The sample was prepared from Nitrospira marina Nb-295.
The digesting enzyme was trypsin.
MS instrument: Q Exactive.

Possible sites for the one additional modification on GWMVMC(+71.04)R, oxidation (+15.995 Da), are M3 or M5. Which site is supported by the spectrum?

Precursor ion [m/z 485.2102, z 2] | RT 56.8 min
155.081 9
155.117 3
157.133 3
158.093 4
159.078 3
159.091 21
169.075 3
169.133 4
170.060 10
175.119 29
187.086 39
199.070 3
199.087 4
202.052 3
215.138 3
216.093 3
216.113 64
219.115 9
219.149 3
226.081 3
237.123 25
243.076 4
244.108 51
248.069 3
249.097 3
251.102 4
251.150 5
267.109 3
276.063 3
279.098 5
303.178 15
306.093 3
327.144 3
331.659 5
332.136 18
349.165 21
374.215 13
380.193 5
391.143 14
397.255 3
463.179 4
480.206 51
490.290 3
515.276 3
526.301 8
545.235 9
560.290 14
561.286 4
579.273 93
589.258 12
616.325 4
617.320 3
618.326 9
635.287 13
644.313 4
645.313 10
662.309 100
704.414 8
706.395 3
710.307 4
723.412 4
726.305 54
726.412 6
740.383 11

b3 at 391.143, y3 at 480.206 and y4 at 579.273 can be explained by M3 but not by M5. The modification lies on M3, hence GWM(+15.99)VMC(+71.04)R.

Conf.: 90%
Annotation:
y1: 175.119
y2: 349.165
y3: 480.206
y4: 579.273
y5: 726.305
b2: 244.108
b3: 391.143
y1-17: 158.093
y2-17: 332.136
y3-17: 463.179
y5-64: 662.309
b3-64: 327.144
a2: 216.113
internal-MC(+71.04): 306.093
immonium W: 159.091